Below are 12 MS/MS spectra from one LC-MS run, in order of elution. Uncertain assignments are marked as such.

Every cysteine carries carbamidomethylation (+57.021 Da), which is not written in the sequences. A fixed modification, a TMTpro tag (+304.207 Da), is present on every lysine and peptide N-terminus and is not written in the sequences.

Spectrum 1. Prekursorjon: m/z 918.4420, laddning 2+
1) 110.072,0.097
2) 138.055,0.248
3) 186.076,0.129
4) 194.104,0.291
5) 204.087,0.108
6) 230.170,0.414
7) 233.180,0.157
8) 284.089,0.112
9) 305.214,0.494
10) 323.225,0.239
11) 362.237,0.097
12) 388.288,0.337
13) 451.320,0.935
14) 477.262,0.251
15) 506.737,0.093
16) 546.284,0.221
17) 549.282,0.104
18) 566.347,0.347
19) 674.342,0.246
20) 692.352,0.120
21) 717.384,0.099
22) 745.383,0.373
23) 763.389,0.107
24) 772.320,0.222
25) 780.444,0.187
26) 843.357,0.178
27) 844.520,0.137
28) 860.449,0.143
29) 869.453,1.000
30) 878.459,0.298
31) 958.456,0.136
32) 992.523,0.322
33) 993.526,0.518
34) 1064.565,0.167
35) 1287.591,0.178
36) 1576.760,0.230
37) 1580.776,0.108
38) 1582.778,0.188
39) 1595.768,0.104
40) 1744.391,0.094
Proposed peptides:
1) GDS[Phospho]GAAPDVDDK with an M+1 precursor (confidence 0.99)
Elemental formula: C61[13C]14H122N15[15N]4O31P
Calculated monoisotopic mass: 1833.8643 Da
Intensity explained: 45%
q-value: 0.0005
Protein match: TP53-binding protein 1 (TP53BP1, Q12888)
Labelled peaks:
ion	m/z
y1	451.320
y6 isotope	993.526
intact tag	305.214
b6-H3PO4	745.383
y2	566.347
y6	992.523
b2	477.262
b5-H3PO4	674.342
b5	772.320
b3-H3PO4	546.284
y4	780.444
b6	843.357
b1	362.237

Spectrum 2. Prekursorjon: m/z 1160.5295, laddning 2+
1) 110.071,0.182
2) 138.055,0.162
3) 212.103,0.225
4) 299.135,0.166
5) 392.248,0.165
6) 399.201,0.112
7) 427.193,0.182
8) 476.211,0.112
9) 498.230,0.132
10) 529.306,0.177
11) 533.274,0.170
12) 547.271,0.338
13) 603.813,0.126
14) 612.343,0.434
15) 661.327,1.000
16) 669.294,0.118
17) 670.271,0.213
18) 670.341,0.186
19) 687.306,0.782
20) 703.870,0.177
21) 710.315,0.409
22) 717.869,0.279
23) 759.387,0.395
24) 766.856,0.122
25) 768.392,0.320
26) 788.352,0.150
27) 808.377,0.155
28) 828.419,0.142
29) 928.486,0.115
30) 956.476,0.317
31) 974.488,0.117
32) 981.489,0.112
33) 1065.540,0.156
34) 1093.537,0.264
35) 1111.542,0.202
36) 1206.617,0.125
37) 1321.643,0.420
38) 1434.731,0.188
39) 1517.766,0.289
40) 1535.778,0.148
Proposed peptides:
1) SHTS[Phospho]EGAHLDITPNSGAAGN (confidence 0.95)
Elemental formula: C86[13C]7H148N27[15N]2O38P
Calculated monoisotopic mass: 2319.0453 Da
Intensity explained: 73%
Protein match: Protein NDRG1 (NDRG1, Q92597)
Labelled peaks:
ion	m/z
b10-H3PO4++	661.327
y8	687.306
b3-H2O	612.343
b10-H3PO4	1321.643
b10++	710.315
b12-H3PO4++	768.392
b7-H3PO4	956.476
b11-H3PO4++	717.869
b8-H3PO4	1093.537
int(PN)	212.103
prec-H3PO4++	1111.542
b11-H3PO4	1434.731
immonium H	110.071
int(PNSGA)	427.193
b2	529.306
int(PNS)	299.135
b1	392.248
b12-H2O++	808.377
y9	788.352
b12-H3PO4	1535.778
b5-H3PO4	828.419
int(PNSGAA)	498.230
b9-H3PO4	1206.617
b11++	766.856
y8-H2O	669.294
y6	476.211
b17-H3PO4++	981.489

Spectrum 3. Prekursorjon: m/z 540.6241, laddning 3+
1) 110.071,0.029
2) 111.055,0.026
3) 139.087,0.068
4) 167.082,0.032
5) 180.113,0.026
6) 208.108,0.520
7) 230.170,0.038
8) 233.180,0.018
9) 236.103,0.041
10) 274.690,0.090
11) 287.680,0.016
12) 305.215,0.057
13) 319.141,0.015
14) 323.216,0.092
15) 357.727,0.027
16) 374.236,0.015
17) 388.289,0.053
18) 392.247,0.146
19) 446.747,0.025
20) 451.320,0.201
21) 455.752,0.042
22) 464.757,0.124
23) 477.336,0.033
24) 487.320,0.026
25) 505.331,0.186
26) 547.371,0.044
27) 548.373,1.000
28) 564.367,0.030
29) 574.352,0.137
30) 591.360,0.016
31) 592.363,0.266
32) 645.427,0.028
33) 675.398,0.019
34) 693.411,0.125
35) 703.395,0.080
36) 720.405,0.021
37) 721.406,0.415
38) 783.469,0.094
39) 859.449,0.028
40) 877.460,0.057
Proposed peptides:
1) SLSESS[Phospho]PPK (confidence 0.98)
Elemental formula: C55[13C]14H117N12[15N]4O25P
Calculated monoisotopic mass: 1618.8464 Da
Intensity explained: 70%
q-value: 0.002
Protein match: LIM domain and actin-binding protein 1 (LIMA1, Q9UHB6)
Labelled peaks:
ion	m/z
y2	548.373
b4	721.406
b3	592.363
y1	451.320
b2	505.331
b1	392.247
b3-H2O	574.352
a4	693.411
y3++	323.216
y2++	274.690
b4-H2O	703.395
intact tag	305.215
b6-H3PO4	877.460
a2	477.336
a3	564.367
y3	645.427
y4-H3PO4++	357.727
b2-H2O	487.320

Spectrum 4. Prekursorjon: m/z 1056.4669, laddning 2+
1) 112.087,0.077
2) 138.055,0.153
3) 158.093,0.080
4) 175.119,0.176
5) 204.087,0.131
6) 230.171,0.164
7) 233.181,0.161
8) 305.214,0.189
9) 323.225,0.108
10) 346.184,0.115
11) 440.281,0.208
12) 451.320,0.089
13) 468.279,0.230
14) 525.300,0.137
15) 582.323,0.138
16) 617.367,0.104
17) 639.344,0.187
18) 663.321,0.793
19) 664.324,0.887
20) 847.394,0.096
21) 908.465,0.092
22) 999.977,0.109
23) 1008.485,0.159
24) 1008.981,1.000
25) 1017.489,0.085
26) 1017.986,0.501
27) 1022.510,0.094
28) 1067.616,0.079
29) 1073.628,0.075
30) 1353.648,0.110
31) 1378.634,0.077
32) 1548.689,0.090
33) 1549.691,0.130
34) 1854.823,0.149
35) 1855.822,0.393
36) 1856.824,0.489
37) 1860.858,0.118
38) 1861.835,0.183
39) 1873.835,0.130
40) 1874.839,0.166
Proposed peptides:
1) YGGGPGGGNFGGS[Phospho]PGYGGGR (confidence 0.90)
Elemental formula: C82[13C]7H128N25[15N]2O31P
Calculated monoisotopic mass: 2110.9183 Da
Intensity explained: 28%
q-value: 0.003
Protein match: Heterogeneous nuclear ribonucleoproteins A2/B1 (HNRNPA2B1, P22626)
Labelled peaks:
ion	m/z
y7	663.321
b1	468.279
a1	440.281
intact tag	305.214
b4	639.344
y1	175.119
b3	582.323
b2	525.300
y4	346.184
y1-NH3	158.093
immonium R-NH3	112.087

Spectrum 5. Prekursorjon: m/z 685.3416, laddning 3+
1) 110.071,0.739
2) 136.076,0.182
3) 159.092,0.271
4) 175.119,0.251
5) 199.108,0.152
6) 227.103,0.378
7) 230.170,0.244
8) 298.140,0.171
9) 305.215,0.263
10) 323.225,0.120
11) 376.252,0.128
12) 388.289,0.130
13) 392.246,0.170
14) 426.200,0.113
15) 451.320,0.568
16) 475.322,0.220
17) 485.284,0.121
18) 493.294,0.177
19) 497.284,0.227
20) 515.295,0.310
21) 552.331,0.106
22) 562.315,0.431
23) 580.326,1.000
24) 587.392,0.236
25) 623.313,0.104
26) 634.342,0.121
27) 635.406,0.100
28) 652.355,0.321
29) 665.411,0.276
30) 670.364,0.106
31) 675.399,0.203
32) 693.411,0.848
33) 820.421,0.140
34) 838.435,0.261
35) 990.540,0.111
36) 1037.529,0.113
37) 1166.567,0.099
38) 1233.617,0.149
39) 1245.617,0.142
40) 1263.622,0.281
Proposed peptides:
1) STSIPEAQWHS[Phospho]SLAR (confidence 0.60)
2) STSIPEAQWHSS[Phospho]LAR (confidence 0.35)
The fragments leave the site open.
Protein match: Fatty acid synthase (FASN, P49327)
Labelled peaks under the best match:
ion	m/z
b3	580.326
b4	693.411
immonium H	110.071
b3-H2O	562.315
int(PE)	227.103
y6-H3PO4	652.355
y5-H3PO4	515.295
y11-H3PO4	1263.622
a4	665.411
immonium W	159.092
intact tag	305.215
y7-H3PO4	838.435
y1	175.119
b4-H2O	675.399
b2	493.294
int(PEA)	298.140
b1	392.246
int(PE-CO)	199.108
int(PEAQ)	426.200
y9-H3PO4	1037.529
b7	990.540
a3	552.331
y10-H3PO4	1166.567

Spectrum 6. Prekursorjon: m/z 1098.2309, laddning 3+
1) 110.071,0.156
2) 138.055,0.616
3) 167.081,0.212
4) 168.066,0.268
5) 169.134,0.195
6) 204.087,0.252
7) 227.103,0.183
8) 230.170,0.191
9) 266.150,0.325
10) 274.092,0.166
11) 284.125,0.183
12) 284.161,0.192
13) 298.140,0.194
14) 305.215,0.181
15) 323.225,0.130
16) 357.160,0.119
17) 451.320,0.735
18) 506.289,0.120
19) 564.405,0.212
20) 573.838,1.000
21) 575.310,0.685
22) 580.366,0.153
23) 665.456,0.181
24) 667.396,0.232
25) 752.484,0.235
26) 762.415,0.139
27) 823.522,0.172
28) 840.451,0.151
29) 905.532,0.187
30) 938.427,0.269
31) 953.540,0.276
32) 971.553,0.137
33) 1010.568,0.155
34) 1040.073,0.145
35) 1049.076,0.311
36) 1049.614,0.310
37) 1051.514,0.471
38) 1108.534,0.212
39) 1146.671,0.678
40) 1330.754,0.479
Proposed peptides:
1) SNS[Phospho]PPALGPEACPVSLPSPPEASTLK with an M+1 precursor (confidence 0.98)
Elemental formula: C129[13C]14H234N31[15N]4O48PS
Calculated monoisotopic mass: 3290.6755 Da
Intensity explained: 69%
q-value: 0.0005
Protein match: Sharpin (SHARPIN, Q9H0F6)
Labelled peaks:
ion	m/z
y8++	573.838
y1	451.320
b3-H3PO4	575.310
y8	1146.671
y10	1330.754
b7	1051.514
int(PPA)	266.150
y7	1049.614
b7-H3PO4	953.540
b6	938.427
y4	752.484
y2	564.405
b8	1108.534
int(PEA)	298.140
int(PVS)	284.161
int(GPE)	284.125
int(PE)	227.103
y3	665.456
intact tag	305.215
y5	823.522
b8-H3PO4	1010.568
b6-H3PO4	840.451
b2	506.289
int(CPV)	357.160

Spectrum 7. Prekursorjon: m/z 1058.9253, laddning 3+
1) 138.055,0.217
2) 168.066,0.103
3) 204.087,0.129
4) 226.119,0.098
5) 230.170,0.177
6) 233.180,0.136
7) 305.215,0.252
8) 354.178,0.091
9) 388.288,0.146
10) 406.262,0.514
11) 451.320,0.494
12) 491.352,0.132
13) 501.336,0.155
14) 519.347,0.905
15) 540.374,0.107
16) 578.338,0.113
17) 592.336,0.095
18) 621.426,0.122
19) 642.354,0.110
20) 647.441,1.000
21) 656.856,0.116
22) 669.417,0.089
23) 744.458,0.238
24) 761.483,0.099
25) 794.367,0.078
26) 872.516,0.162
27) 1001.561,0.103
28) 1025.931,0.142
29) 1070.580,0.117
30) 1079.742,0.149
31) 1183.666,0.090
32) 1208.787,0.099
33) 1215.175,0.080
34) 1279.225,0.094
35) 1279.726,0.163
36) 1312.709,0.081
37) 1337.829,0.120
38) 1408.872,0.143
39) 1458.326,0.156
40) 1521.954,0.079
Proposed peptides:
1) TLPQQES[Phospho]LEIELAEEKPVK with an M+1 precursor (confidence 0.99)
Elemental formula: C120[13C]21H237N26[15N]6O46P
Calculated monoisotopic mass: 3172.7454 Da
Intensity explained: 76%
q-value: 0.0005
Protein match: F-actin-uncapping protein LRRC16A (CARMIL1, Q5VZK9)
Labelled peaks:
ion	m/z
y3	647.441
b2	519.347
b1	406.262
y1	451.320
intact tag	305.215
b4	744.458
y17-H3PO4++ isotope	1279.726
b5	872.516
b2-H2O	501.336
y4	1079.742
y7	1408.872
prec-H3PO4+++	1025.931
a2	491.352
y6	1337.829
b7-H3PO4	1070.580
y4++	540.374
b6	1001.561
y5	1208.787
y8++	761.483
int(PQ)	226.119
y17-H3PO4++	1279.225
int(PQQ)	354.178
b8-H3PO4	1183.666
y6++	669.417
b16-H3PO4++	1215.175
y8	1521.954

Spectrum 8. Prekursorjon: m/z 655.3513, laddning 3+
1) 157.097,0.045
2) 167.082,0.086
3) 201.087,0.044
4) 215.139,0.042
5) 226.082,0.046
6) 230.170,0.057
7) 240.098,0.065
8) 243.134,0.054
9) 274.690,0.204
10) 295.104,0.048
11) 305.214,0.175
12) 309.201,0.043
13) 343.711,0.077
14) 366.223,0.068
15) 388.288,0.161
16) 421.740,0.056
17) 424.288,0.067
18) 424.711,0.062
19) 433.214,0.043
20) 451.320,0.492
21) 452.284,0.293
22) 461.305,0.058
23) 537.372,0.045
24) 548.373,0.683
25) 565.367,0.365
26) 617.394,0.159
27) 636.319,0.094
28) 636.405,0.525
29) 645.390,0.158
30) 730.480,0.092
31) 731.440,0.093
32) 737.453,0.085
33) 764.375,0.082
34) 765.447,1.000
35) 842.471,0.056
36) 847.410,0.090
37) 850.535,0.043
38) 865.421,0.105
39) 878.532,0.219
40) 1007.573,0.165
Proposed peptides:
1) FLAELEQNS[Phospho]PK (confidence 0.99)
Elemental formula: C73[13C]14H141N16[15N]4O28P
Calculated monoisotopic mass: 1963.0313 Da
Intensity explained: 77%
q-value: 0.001
Protein match: Microtubule-actin cross-linking factor 1, isoforms 1/2/3/4/5 (MACF1, Q9UPN3)
Labelled peaks:
ion	m/z
b4	765.447
y2	548.373
b3	636.405
y1	451.320
b2	565.367
b1	452.284
b5	878.532
y2++	274.690
intact tag	305.214
b6	1007.573
y3-H3PO4	617.394
y4-H3PO4	731.440
a4	737.453
y4-H3PO4++	366.223
a1	424.288
int(EL)	243.134
a2	537.372
int(AE)	201.087
a5	850.535
y3-H3PO4++	309.201
int(EL-CO)	215.139

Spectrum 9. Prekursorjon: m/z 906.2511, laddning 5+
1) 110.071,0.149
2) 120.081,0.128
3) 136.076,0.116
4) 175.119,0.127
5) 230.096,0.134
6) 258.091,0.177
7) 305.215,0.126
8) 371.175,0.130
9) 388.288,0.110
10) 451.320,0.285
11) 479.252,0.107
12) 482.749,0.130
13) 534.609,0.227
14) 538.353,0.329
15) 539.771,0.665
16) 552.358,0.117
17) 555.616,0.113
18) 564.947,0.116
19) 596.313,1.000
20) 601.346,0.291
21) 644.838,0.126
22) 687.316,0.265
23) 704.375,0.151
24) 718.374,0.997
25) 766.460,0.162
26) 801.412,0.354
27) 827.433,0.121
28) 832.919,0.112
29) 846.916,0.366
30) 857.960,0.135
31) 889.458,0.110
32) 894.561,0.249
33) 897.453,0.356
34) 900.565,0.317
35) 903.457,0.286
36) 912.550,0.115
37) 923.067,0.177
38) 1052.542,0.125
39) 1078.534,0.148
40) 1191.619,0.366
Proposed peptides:
1) HQEQHNIPFPCLLAGGLLTYKS[Phospho]PATS[Phospho]PISSNSHR with an M+1 precursor (confidence 0.55)
2) HQEQHNIPFPCLLAGGLLT[Phospho]YKSPATS[Phospho]PISSNSHR with an M+1 precursor (confidence 0.10)
3) HQEQHNIPFPCLLAGGLLTYKSPAT[Phospho]S[Phospho]PISSNSHR with an M+1 precursor (confidence 0.10)
4) HQEQHNIPFPCLLAGGLLTY[Phospho]KSPATS[Phospho]PISSNSHR with an M+1 precursor (confidence 0.05)
The fragments leave the site open.
Labelled peaks under the best match:
ion	m/z
b7++	596.313
b9++	718.374
b6++	539.771
b7	1191.619
b11++	846.916
y8	897.453
b12++	903.457
y6	687.316
int(PC)	258.091
immonium H	110.071
b6	1078.534
int(PC-CO)	230.096
int(PCL)	371.175
b5++	482.749
immonium F	120.081
y1	175.119
intact tag	305.215
b8++	644.838
b16++	1052.542
b4	827.433
immonium Y	136.076
b11+++	564.947
b9+++	479.252

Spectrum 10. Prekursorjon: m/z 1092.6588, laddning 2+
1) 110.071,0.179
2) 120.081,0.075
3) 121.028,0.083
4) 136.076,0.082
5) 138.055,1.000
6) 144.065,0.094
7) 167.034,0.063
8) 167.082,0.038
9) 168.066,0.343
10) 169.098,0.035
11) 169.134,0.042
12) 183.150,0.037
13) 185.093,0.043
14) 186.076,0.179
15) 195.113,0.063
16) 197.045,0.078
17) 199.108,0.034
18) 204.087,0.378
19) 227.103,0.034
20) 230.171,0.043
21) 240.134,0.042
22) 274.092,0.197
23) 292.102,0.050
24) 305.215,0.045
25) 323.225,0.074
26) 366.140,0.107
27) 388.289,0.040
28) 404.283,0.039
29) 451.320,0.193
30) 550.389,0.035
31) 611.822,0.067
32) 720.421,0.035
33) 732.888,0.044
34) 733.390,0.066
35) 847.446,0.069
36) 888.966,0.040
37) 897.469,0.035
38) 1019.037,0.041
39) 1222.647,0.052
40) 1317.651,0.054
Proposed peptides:
1) VGIGLVAAASS[Phospho]PLLVK with an M+1 precursor (confidence 0.40)
2) VGIGLVAAAS[Phospho]SPLLVK with an M+1 precursor (confidence 0.15)
The fragments leave the site open.
Labelled peaks under the best match:
ion	m/z
y1	451.320
intact tag	305.215
b1	404.283
y2	550.389
y11++	720.421

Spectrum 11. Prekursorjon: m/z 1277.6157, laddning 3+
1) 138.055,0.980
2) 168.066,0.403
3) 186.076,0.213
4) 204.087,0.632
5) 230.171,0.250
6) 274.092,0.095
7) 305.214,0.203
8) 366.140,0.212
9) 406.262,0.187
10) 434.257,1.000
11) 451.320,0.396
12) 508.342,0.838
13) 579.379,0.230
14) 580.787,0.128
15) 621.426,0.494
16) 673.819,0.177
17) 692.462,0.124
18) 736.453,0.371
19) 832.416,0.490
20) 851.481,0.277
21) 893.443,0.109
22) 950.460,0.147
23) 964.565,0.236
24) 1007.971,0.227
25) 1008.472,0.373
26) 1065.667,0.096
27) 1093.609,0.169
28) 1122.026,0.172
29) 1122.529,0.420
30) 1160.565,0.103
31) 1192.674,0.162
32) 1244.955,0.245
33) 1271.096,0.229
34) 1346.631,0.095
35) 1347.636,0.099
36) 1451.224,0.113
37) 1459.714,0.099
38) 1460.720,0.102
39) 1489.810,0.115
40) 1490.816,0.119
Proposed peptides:
1) EPWDGRDGELPVEDDIDLS[Phospho]DVELDDLGK with an M+1 precursor (confidence 0.99)
Elemental formula: C150[13C]14H256N35[15N]4O63P
Calculated monoisotopic mass: 3828.8116 Da
Intensity explained: 65%
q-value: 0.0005
Protein match: Protein disulfide-isomerase A6 (PDIA6, Q15084)
Labelled peaks:
ion	m/z
b1	434.257
y2	508.342
y3	621.426
b4	832.416
b17++ isotope	1122.529
y1	451.320
b15++ isotope	1008.472
y4	736.453
y5	851.481
y6	964.565
b15++	1007.971
intact tag	305.214
a1	406.262
b9++	673.819
b17++	1122.026
y7	1093.609
y8	1192.674
b14++	950.460
b7++	580.787
y11-H3PO4 isotope	1490.816
y11-H3PO4	1489.810
b7	1160.565
b10 isotope	1460.720
b10	1459.714
b9 isotope	1347.636
b9	1346.631

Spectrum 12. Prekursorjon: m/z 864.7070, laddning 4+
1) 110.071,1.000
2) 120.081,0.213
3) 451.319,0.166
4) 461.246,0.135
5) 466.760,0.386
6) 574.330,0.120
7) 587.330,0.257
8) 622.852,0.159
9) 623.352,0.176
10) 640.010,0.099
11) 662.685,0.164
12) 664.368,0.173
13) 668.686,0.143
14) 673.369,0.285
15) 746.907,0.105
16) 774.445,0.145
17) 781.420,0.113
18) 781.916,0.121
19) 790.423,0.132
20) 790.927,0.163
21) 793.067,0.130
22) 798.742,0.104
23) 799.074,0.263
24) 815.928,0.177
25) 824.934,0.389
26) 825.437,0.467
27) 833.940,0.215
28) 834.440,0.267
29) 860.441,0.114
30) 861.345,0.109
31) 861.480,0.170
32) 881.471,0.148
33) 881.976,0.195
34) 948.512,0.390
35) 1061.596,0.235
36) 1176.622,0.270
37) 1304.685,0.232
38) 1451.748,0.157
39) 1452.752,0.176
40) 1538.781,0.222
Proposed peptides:
1) RQVEDLQATFSSIHSFQDLSSSILAQSR with an M+1 precursor (confidence 0.99)
Elemental formula: C143[13C]7H241N41[15N]2O50
Calculated monoisotopic mass: 3453.7813 Da
Intensity explained: 89%
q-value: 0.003
Protein match: Perilipin-3 (PLIN3, O60664)
Labelled peaks:
ion	m/z
immonium H	110.071
b12-H2O++ isotope	825.437
y9	948.512
b12-H2O++	824.934
b5++	466.760
b9++	673.369
y11	1176.622
b12++ isotope	834.440
b18+++ isotope	799.074
b7++	587.330
y10	1061.596
y12	1304.685
y14	1538.781
b12++	833.940
immonium F	120.081
b13-NH3++	881.976
b8++ isotope	623.352
y13 isotope	1452.752
b9-H2O++	664.368
y8	861.480
b11++ isotope	790.927
b8++	622.852
y13	1451.748
b13-H2O++	881.471
y7	774.445
b15+++	668.686
y4	461.246
b11++	790.423
b11-NH3++	781.916
y5	574.330
b11-H2O++	781.420
b10++	746.907
b18+++	798.742

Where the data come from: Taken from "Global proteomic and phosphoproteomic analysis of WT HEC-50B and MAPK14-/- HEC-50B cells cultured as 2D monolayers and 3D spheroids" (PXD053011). Source species: Homo sapiens. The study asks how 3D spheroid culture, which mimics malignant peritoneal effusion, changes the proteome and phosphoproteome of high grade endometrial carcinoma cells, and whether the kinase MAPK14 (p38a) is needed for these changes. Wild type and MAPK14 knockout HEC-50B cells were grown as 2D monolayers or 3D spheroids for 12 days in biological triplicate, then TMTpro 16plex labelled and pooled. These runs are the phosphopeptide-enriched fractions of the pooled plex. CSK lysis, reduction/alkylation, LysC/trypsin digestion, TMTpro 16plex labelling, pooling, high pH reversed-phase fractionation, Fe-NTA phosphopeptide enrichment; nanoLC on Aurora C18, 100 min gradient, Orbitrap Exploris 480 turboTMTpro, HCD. Sample conditions: strain: HEC-50B; material: cells; time: 12 days culture; extract: phosphopeptides (Fe-NTA enrichment); mixed conditions: wild type and MAPK14 knockout, 2D monolayer and 3D spheroid; fraction: 3. Protease for the digest: trypsin. The instrument was Orbitrap Exploris 480, and the fragmentation method was HCD.